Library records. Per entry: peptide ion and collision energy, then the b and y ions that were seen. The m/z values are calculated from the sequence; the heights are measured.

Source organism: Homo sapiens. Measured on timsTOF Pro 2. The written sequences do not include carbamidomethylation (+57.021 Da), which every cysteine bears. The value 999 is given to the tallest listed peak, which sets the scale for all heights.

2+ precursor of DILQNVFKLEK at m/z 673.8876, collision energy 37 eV
1) 229.118 850 "b2"
2) 276.155 403 "y2"
3) 342.202 597 "b3"
4) 389.239 462 "y3"
5) 470.261 716 "b4"
6) 517.334 149 "y4"
7) 584.304 671 "b5"
8) 664.403 775 "y5"
9) 683.372 149 "b6"
10) 763.471 999 "y6"
11) 877.514 879 "y7"
12) 958.536 641 "b8"
13) 1005.573 313 "y8"
14) 1071.620 358 "b9"
15) 1118.657 149 "y9"

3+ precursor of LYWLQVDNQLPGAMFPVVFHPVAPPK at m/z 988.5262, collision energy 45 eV
1) 341.218 352 "y3"
2) 446.756 999 "y8(2+)"
3) 463.234 971 "b3"
4) 496.290 915 "y9(2+)"
5) 576.318 366 "b4"
6) 594.350 492 "y11(2+)"
7) 608.377 141 "y6"
8) 667.885 338 "y12(2+)"
9) 745.436 141 "y7"
10) 803.445 718 "b6"
11) 845.961 422 "y16(2+)"
12) 902.503 802 "y17(2+)"
13) 966.532 155 "y18(2+)"
14) 1023.553 478 "y19(2+)"
15) 1081.067 591 "y20(2+)"
16) 1130.601 506 "y21(2+)"
17) 1160.573 366 "b9"
18) 1187.693 506 "y11"
19) 1194.630 338 "y22(2+)"
20) 1251.172 366 "y23(2+)"
21) 1690.914 520 "y16"

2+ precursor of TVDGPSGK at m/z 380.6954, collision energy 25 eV
1) 291.166 127 "y3"
2) 388.219 254 "y4"
3) 445.241 390 "y5"
4) 560.267 999 "y6"
5) 659.336 50 "y7"

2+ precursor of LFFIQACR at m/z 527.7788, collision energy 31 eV
1) 261.160 436 "b2"
2) 406.187 253 "y3"
3) 408.228 861 "b3"
4) 534.245 999 "y4"
5) 647.329 655 "y5"
6) 794.398 735 "y6"
7) 941.466 138 "y7"

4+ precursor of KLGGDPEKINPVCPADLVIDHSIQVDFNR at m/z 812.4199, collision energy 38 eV
1) 289.162 177 "y2"
2) 389.696 419 "y6(2+)"
3) 436.230 612 "y3"
4) 471.256 564 "b5"
5) 526.790 596 "b10(2+)"
6) 551.257 516 "y4"
7) 558.283 741 "y9(2+)"
8) 575.317 999 "b11(2+)"
9) 615.797 774 "y10(2+)"
10) 624.851 854 "b12(2+)"
11) 650.326 790 "y5"
12) 672.339 951 "y11(2+)"
13) 697.352 999 "b7"
14) 778.384 451 "y6"
15) 825.446 387 "b8"
16) 846.425 628 "b16(2+)"
17) 891.468 580 "y7"
18) 902.967 193 "b17(2+)"
19) 919.973 193 "y16(2+)"
20) 938.531 161 "b9"
21) 978.500 177 "y8"
22) 999.989 660 "y17(2+)"
23) 1009.043 967 "b19(2+)"
24) 1052.573 226 "b10"
25) 1098.049 822 "y19(2+)"
26) 1115.559 161 "y9"
27) 1155.071 354 "y20(2+)"
28) 1211.613 161 "y21(2+)"
29) 1230.586 370 "y10"
30) 1340.182 709 "y23(2+)"
31) 1343.670 161 "y11"

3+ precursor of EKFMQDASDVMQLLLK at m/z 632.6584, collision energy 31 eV
1) 260.197 396 "y2"
2) 486.365 622 "y4"
3) 536.254 867 "b4"
4) 614.424 471 "y5"
5) 745.464 999 "y6"
6) 844.532 396 "y7"
7) 959.559 867 "y8"
8) 1046.591 490 "y9"

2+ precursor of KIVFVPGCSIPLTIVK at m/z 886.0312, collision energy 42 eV
1) 341.255 277 "b3"
2) 359.265 466 "y3"
3) 460.313 391 "y4"
4) 488.323 149 "b4"
5) 573.397 196 "y5"
6) 587.392 999 "b5"
7) 670.450 67 "y6"
8) 684.444 310 "b6"
9) 783.534 216 "y7"
10) 901.496 67 "b8"
11) 988.528 297 "b9"
12) 1087.618 162 "y10"
13) 1101.613 81 "b10"
14) 1184.671 790 "y11"
15) 1283.739 88 "y12"
16) 1412.797 67 "b13"
17) 1430.808 67 "y13"
18) 1525.881 74 "b14"
19) 1529.876 162 "y14"
20) 1642.960 81 "y15"

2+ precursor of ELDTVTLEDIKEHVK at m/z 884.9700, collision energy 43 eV
1) 243.134 370 "b2"
2) 246.181 112 "y2"
3) 358.161 528 "b3"
4) 383.240 326 "y3"
5) 459.209 359 "b4"
6) 512.283 438 "y4"
7) 558.277 999 "b5"
8) 640.378 359 "y5"
9) 659.325 539 "b6"
10) 753.462 404 "y6"
11) 772.409 876 "b7"
12) 868.489 842 "y7"
13) 901.451 236 "b8"
14) 997.531 775 "y8"
15) 1016.478 449 "b9"
16) 1110.615 561 "y9"
17) 1129.562 505 "b10"
18) 1211.663 550 "y10"
19) 1310.731 247 "y11"
20) 1386.700 775 "b12"
21) 1411.779 303 "y12"
22) 1523.759 483 "b13"

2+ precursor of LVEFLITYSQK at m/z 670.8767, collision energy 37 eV
1) 342.202 313 "b3"
2) 362.203 197 "y3"
3) 489.271 394 "b4"
4) 525.267 394 "y4"
5) 602.355 170 "b5"
6) 626.314 666 "y5"
7) 739.398 999 "y6"
8) 852.483 353 "y7"
9) 999.551 279 "y8"
10) 1128.594 802 "y9"
11) 1227.662 82 "y10"

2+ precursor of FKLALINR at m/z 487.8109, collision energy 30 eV
1) 289.162 141 "y2"
2) 389.255 224 "b3"
3) 402.246 162 "y3"
4) 515.330 46 "y4"
5) 573.376 120 "b5"
6) 586.367 311 "y5"
7) 699.451 999 "y6"
8) 827.546 199 "y7"

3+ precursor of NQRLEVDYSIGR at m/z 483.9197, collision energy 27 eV
1) 298.164 947 "y5(2+)"
2) 345.224 324 "y3"
3) 432.257 584 "y4"
4) 512.294 415 "b4"
5) 595.320 467 "y5"
6) 604.325 999 "y10(2+)"
7) 641.337 130 "b5"
8) 668.354 454 "y11(2+)"
9) 710.347 804 "y6"
10) 740.405 389 "b6"
11) 809.415 597 "y7"

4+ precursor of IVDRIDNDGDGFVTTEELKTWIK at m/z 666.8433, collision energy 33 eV
1) 446.276 605 "y3"
2) 471.238 999 "b8(2+)"
3) 484.288 545 "b4"
4) 523.798 151 "y8(2+)"
5) 547.324 681 "y4"
6) 585.773 500 "b11(2+)"
7) 624.845 984 "y10(2+)"
8) 659.307 741 "b12(2+)"
9) 674.380 833 "y11(2+)"
10) 675.419 833 "y5"
11) 712.399 878 "b6"
12) 747.914 166 "y12(2+)"
13) 788.503 590 "y6"
14) 917.545 348 "y7"
15) 941.469 741 "b8"
16) 1034.497 333 "y18(2+)"
17) 1046.588 575 "y8"
18) 1113.517 151 "b10"
19) 1147.636 409 "y9"
20) 1170.539 394 "b11"
21) 1248.683 515 "y10"
22) 1347.752 166 "y11"

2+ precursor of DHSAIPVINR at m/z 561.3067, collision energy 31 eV
1) 253.093 204 "b2"
2) 289.162 66 "y2"
3) 340.125 346 "b3"
4) 402.246 79 "y3"
5) 411.162 300 "b4"
6) 501.314 45 "y4"
7) 524.246 192 "b5"
8) 598.367 999 "y5"
9) 621.299 81 "b6"
10) 711.451 234 "y6"
11) 720.367 31 "b7"
12) 782.488 243 "y7"
13) 833.452 49 "b8"
14) 869.520 500 "y8"

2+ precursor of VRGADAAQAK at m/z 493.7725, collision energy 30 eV
1) 488.283 414 "y5"
2) 499.262 999 "b5"
3) 570.299 405 "b6"
4) 603.310 324 "y6"
5) 641.337 666 "b7"
6) 769.395 90 "b8"
7) 840.432 522 "b9"